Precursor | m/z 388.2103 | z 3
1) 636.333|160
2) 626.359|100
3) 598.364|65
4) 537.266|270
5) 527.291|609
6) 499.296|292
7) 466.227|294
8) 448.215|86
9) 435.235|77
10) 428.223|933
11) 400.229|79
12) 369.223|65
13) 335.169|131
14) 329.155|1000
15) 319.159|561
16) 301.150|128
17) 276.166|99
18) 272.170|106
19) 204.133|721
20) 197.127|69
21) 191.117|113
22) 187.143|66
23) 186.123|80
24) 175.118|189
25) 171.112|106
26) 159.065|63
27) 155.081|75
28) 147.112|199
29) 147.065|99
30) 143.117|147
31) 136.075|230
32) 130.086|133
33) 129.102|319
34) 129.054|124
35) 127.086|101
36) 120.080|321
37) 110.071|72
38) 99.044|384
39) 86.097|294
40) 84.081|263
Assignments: 147.112 [y1 +K], 204.133 [y2 +G], 319.159 [y3 +N[Deamidated]], 466.227 [y4 +F], 537.266 [y5 +A], 636.333 [y6 +V], 329.155 [b3 +RGD], 428.223 [b4 +V], 527.291 [b5 +V], 626.359 [b6 +V], 129.102 [y1-H2O], 130.086 [y1-NH3], 186.123 [y2-H2O], 301.150 [y3-H2O], 448.215 [y4-H2O], 400.229 [a4], 499.296 [a5], 598.364 [a6], 143.117 [VA-CO internal], 171.112 [VA internal], 84.081 [immonium K-NH3], 120.080 [immonium F]
What it could be:
* RGDVVVAFN[Deamidated]GK (confidence 99%)
Mods: deamidation on N9 | Chemical formula: C51H83N15O16 | Precursor mass error: -4.4 ppm | Explained intensity: 74% | Bonds covered: 8 of 10 | Measured neutral mass: 1161.609 Da | Order not shown by the fragments: R1-D3

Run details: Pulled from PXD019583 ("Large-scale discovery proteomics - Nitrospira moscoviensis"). Origin (species): Nitrospira moscoviensis. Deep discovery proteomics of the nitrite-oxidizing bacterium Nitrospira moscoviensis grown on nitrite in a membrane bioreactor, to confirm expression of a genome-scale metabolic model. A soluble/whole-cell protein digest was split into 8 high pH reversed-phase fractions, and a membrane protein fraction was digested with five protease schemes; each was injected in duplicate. Conditions of this sample: run type: fraction series; strain: M-1; genome: NZ_CP011801.1; material: cells; medium: NOB mineral salts medium with nitrite; setting: membrane bioreactor, steady state; extract: soluble protein fraction, high pH reversed-phase fractionated; fraction: high pH fraction 3. The peptides result from digestion with trypsin. For these measurements the instrument was Q Exactive.